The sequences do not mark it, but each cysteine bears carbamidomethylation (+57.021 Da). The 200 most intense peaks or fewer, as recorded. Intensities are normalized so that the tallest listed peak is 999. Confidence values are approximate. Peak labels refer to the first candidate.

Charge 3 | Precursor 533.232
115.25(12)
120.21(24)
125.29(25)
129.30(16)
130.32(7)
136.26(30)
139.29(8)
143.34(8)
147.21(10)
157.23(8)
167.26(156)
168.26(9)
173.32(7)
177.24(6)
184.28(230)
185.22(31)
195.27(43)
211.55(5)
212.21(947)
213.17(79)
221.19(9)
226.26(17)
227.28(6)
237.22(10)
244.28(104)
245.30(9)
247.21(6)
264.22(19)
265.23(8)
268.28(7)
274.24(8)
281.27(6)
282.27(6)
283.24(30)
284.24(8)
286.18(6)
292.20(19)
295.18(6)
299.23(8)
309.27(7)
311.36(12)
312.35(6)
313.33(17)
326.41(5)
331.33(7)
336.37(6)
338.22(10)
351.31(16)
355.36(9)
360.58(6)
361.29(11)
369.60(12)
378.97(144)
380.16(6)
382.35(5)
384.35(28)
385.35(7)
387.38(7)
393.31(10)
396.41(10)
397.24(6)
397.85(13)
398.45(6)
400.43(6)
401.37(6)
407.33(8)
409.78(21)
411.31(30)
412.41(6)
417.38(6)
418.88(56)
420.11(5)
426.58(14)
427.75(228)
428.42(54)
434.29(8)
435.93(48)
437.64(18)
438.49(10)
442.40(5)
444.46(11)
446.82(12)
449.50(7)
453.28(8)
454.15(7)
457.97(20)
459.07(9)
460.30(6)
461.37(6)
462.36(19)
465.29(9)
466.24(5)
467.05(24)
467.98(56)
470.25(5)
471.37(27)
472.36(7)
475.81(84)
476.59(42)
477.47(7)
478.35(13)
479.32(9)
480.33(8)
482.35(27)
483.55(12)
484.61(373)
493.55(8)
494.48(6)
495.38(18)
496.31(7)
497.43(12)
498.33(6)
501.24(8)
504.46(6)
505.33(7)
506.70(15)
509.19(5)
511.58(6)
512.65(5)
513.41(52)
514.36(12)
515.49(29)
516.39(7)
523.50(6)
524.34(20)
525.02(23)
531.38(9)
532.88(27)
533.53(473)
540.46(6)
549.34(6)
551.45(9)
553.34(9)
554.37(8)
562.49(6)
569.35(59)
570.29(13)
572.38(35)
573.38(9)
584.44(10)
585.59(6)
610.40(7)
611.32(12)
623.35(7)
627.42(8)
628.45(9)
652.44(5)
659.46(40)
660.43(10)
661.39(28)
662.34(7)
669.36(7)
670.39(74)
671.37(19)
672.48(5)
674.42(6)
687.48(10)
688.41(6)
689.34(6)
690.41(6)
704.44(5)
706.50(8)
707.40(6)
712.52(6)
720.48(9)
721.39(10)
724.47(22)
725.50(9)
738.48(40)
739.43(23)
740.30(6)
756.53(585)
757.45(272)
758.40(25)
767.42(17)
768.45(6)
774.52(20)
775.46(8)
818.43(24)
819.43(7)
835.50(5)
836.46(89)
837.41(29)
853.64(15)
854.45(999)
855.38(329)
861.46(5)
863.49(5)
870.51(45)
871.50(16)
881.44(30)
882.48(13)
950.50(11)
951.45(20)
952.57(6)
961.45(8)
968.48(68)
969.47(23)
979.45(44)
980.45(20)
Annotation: 854.45 is y7 | 427.75 is y7(2+) | 572.38 is y5-H3PO4 | 659.46 is y6-H3PO4 | 756.53 is y7-H3PO4 | 836.46 is y7-H2O | 378.97 is y7-H3PO4(2+) or y6(2+) | 573.38 is y5-H3PO4 M+1 | 660.43 is y6-H3PO4 M+1 | 837.41 is y7-H2O M+1 | 855.38 is y7 M+1
Likeliest peptide: EETPRMPSWAS[Phospho]AR (0.75); or EETPRMPS[Phospho]WASAR (0.05)
These differ only in where the modification sits.

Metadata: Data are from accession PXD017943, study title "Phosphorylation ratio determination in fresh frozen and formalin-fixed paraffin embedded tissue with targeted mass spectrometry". Sample species: Homo sapiens. Sample conditions: material: fresh frozen brain tissue; clinical group: normal brain. Instrument used: Orbitrap Fusion Lumos. Fragment m/z values are accurate only to about 0.5.